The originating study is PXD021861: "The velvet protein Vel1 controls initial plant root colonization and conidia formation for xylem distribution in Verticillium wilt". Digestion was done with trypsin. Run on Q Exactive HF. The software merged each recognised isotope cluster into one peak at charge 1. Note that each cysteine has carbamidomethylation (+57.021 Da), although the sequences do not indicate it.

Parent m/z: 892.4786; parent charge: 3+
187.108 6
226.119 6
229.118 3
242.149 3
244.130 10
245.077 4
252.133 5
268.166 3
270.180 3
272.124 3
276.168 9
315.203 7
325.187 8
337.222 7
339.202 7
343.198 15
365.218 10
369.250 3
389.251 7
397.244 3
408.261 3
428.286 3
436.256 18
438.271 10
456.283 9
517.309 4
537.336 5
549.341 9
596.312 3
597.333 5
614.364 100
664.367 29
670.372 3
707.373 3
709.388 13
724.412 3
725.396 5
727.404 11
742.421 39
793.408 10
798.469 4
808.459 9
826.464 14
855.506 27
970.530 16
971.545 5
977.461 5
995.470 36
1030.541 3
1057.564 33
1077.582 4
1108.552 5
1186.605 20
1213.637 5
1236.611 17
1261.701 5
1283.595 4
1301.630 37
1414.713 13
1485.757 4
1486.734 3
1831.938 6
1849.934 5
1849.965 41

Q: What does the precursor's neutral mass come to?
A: Evaluating 3 × (m/z − 1.00728) gives 2674.414 Da.

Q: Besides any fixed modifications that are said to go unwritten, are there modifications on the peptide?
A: No, none.

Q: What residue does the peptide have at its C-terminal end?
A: Arginine, R.

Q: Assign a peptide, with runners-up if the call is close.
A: SVGVIVDGVPPGLALDESDIQPQLTR
Certainty: 0.99

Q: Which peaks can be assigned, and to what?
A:
187.108 → b2
226.119 → b3-H2O
229.118 → int LD
242.149 → int IQ
244.130 → b3
245.077 → int DE
252.133 → int PPG
268.166 → int PGL
270.180 → int GVI
272.124 → int VDG
276.168 → y2
315.203 → a4
325.187 → b4-H2O
339.202 → int IQP
343.198 → b4
365.218 → int PPGL
369.250 → int VGVI
389.251 → y3
428.286 → a5
436.256 → int PPGLA
438.271 → b5-H2O
456.283 → b5
517.309 → y4
537.336 → b6-H2O
549.341 → int PPGLAL
597.333 → y5-NH3
614.364 → y5
670.372 → b7
709.388 → b8-H2O
724.412 → y6-H2O
725.396 → y6-NH3
727.404 → b8
742.421 → y6
798.469 → a9
808.459 → b9-H2O
826.464 → b9
855.506 → y7
970.530 → y8
1057.564 → y9
1077.582 → b12
1186.605 → y10
1261.701 → b14
1301.630 → y11
1414.713 → y12
1485.757 → y13
1831.938 → y17-H2O
1849.965 → y17

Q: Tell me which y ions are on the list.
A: y2, y3, y4, y5, y6, y7, y8, y9, y10, y11, y12, y13 and y17.

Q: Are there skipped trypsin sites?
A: No.